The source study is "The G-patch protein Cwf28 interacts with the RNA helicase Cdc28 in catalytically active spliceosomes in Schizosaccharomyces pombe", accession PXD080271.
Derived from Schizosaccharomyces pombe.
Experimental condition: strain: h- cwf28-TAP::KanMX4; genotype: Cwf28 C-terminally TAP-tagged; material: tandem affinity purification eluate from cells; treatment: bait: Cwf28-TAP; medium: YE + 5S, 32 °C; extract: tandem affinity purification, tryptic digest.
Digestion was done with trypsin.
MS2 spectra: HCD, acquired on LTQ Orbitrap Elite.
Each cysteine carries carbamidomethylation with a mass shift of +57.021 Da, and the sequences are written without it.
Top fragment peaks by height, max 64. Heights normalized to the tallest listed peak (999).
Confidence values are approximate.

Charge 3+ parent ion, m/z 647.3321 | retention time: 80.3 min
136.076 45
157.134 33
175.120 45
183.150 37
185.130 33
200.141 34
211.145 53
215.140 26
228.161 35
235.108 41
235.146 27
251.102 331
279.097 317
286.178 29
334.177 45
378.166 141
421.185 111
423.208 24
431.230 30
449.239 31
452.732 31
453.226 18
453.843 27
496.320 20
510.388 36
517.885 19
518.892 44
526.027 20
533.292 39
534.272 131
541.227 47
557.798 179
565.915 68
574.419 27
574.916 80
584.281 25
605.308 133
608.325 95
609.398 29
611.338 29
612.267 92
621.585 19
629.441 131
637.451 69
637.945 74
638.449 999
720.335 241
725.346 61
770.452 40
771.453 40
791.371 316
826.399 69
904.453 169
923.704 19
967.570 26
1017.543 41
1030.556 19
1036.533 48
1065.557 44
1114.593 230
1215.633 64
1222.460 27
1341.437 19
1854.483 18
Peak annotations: 175.120 (y1 +R); 421.185 (y3 +MD); 534.272 (y4 +L); 605.308 (y5 +A); 720.335 (y6 +D); 791.371 (y7 +A); 904.453 (y8 +L); 452.732 (y8^2); 1017.543 (y9 +L); 1114.593 (y10 +P); 557.798 (y10^2); 1215.633 (y11 +T); 608.325 (y11^2); 279.097 (b2 +DY); 378.166 (b3 +V); 541.227 (b4 +Y); 612.267 (b5 +A); 725.346 (b6 +I); 826.399 (b7 +T); 1036.533 (b9 +PL); 251.102 (a2); 157.134 (int(AI-CO)); 183.150 (int(PL-CO)); 185.130 (int(AI)); 211.145 (int(PL)); 215.140 (int(IT)); 235.108 (int(YA)); 286.178 (int(AIT)); 334.177 (int(VYA)); 449.239 (int(YAIT)); 136.076 (imm Y)
Possible peptides:
1. DYVYAITPLLADALMDR (very high, 99%)
PTMs: none
Calculated monoisotopic mass: 1938.9761 Da
Intensity explained: 60%
Bond coverage: 14 of 16
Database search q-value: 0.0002
Source protein: U2 snRNP component prp10 (prp10, Q10178)
Position in protein: 1065-1081
Precursor neutral mass: 1938.974 Da
Order not shown by the fragments: D1-Y2, M15-D16